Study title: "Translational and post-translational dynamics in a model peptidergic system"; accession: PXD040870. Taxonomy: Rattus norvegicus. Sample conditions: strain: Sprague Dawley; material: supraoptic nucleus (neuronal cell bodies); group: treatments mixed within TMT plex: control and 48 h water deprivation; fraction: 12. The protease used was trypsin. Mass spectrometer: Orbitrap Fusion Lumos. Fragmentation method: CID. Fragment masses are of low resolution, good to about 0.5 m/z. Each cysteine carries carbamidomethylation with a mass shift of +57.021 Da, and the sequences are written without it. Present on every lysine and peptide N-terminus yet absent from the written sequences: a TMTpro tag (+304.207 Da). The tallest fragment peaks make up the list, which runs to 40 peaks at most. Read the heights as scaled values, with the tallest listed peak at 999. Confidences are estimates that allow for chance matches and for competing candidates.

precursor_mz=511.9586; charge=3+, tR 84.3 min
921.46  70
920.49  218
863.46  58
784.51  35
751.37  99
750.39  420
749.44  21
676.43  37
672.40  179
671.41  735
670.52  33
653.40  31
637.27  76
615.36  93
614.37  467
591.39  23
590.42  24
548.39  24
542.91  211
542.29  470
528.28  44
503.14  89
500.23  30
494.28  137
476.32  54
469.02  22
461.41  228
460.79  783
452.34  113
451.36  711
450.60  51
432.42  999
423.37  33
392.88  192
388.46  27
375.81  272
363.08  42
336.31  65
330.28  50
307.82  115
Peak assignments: y2²⁺ at 307.82 | y3²⁺ at 336.31 | b4²⁺ at 375.81 | y4²⁺ at 392.88 | b5-H2O²⁺ at 423.37 | b5²⁺ at 432.42 | y1 at 451.36 | y1 M+1 at 452.34 | b6²⁺ at 460.79 | b7²⁺ at 542.29 | y2 at 614.37 | y2 M+1 at 615.36 | b3 at 637.27 | y3-H2O at 653.40 | y3 at 671.41 | y3 M+1 at 672.40 | b4 at 750.39 | b4 M+1 at 751.37 | y4 at 784.51 | b5 at 863.46 | b6 at 920.49 | b6 M+1 at 921.46
Best hit: DGCILGYK
Assignment confidence: 99%
Modifications: only the fixed ones | Chemical formula: C56[13C]14H114N12[15N]4O19S | Protein match: Sortilin (Sort1, O54861) | Position in protein: 630-637 | Precursor neutral mass: 1532.854 Da